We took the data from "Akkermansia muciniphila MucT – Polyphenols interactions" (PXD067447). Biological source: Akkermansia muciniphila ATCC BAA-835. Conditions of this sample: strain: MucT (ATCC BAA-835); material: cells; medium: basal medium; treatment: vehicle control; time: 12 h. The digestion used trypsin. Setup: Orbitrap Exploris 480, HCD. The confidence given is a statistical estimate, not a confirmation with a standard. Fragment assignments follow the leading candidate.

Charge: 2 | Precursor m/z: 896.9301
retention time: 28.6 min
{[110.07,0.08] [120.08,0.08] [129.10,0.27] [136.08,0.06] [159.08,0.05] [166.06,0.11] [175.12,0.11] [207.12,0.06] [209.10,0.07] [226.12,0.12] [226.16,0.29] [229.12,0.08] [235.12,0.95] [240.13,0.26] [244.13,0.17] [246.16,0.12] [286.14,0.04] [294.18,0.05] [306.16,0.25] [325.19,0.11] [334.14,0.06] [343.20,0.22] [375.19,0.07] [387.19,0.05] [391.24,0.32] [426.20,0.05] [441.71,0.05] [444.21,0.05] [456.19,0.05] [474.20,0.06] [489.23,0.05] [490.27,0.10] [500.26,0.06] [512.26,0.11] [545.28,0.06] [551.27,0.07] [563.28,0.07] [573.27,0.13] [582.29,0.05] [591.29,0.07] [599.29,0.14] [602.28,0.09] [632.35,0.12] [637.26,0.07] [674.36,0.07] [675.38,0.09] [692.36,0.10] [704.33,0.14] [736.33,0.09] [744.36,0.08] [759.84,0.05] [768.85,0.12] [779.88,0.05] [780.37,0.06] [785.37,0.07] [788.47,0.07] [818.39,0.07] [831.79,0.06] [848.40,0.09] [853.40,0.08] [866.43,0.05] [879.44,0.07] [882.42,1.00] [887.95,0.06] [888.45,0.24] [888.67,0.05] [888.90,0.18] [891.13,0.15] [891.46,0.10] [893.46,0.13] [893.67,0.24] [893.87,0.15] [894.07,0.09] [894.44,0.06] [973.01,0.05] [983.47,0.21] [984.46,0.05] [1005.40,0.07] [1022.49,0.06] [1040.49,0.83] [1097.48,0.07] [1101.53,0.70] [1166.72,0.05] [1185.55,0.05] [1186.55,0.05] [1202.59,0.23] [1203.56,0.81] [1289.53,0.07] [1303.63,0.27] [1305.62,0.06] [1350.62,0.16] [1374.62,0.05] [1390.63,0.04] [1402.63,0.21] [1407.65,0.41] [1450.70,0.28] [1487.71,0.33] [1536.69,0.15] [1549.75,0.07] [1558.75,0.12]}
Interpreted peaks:
m/z 110.07: Imm-H
m/z 120.08: Imm-F
m/z 207.12: a2
m/z 235.12: b2
m/z 286.14: internal DIG
m/z 294.18: y2
m/z 306.16: b3
m/z 325.19: internal NLP
m/z 391.24: y3
m/z 675.38: y6
m/z 744.36: y13 2+
m/z 788.47: y7
m/z 848.40: y15 2+
m/z 1005.40: b9
m/z 1289.53: b12
m/z 1402.63: b13
m/z 1487.71: y13
m/z 1558.75: y14
Top hit: PHAPENEDDIGNLPKF - 0.99
Modifications: none; Elemental formula: C79H117N21O27; Calculated monoisotopic mass: 1791.8428 Da; Backbone bonds with an ion: 8 of 15; Source protein: Prepilin-type N-terminal cleavage/methylation domain-containing protein (Amuc_1583, B2ULL6); Residues: 207-222; Observed mass: 1791.846 Da